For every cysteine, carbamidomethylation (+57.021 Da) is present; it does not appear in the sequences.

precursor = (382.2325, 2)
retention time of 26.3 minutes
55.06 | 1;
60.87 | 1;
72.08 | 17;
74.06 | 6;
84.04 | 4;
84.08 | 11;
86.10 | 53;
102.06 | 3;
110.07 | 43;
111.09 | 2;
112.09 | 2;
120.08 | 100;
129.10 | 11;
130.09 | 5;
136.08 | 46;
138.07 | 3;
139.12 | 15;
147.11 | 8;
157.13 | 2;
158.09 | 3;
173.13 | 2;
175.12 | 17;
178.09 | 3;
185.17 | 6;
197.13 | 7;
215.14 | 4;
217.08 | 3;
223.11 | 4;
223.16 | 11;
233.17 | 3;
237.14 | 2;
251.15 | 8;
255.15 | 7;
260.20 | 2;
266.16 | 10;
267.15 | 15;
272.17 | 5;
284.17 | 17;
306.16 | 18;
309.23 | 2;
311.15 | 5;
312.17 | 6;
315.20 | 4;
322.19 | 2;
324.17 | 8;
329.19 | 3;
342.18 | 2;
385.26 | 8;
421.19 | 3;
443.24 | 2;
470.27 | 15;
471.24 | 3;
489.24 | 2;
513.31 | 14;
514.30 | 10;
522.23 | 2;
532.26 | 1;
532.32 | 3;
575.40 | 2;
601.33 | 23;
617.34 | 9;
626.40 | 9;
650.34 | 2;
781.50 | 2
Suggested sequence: HLALPGR
Est. probability: 0.99
Competing matches: none in contention
Modified residues: none
Molecular formula: C34H58N12O8
Calculated monoisotopic mass: 762.4501 Da
Precursor mass error: +0.5 ppm
Bonds covered: 6 of 6
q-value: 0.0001
Order taken from the database: none
Assignments: y(1) = 175.12, y(3) = 329.19, y(5) = 513.31, y(6) = 626.40, b(2) = 251.15, b(3) = 322.19, b(5) = 532.32, y(1)-NH3 = 158.09, y(3)-NH3 = 312.17, a(2) = 223.16, imm L/I = 86.10, imm H = 110.07, imm R-NH3 = 112.09

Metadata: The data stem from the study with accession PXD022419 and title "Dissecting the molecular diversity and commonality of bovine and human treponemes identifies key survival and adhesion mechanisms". Conditions of this sample: organism: Treponema phagedenis; material: cell pellet. Protein digestion was performed with trypsin. Source instrument: Q Exactive.